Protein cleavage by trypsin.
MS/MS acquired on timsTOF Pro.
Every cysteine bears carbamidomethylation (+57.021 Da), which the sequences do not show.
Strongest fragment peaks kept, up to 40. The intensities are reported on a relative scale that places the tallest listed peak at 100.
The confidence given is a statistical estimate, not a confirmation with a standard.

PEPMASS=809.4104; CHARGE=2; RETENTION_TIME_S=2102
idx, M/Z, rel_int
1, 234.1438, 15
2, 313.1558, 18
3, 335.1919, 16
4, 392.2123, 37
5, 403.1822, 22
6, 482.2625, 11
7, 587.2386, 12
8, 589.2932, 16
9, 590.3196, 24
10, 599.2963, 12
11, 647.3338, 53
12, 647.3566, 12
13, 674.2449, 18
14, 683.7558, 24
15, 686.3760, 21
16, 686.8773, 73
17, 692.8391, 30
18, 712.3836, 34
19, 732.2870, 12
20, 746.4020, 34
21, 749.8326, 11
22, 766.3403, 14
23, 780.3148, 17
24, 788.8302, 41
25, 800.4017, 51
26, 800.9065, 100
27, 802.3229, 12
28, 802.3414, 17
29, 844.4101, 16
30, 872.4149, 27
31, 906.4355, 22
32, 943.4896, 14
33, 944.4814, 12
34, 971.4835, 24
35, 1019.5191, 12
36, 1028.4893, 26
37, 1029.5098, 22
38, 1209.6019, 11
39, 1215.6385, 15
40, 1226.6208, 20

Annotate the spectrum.
y2 = 234.1438 | y3 = 335.1919 | y4 = 392.2123 | b3 = 403.1822 | y6 = 590.3196 | b5 = 599.2963 | y7 = 647.3338 | y13++ = 686.3760 | b13++ = 692.8391 | b6 = 712.3836 | y8 = 746.4020 | prec-H2O++ = 800.4017 | prec-NH3++ = 800.9065 | b7 = 872.4149 | y9 = 906.4355 | a8 = 943.4896 | b8 = 971.4835 | y10 = 1019.5191 | b9 = 1028.4893 | y12 = 1215.6385 | b11 = 1226.6208

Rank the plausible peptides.
MDRPVLCVGPTGTSK
Match probability: 0.99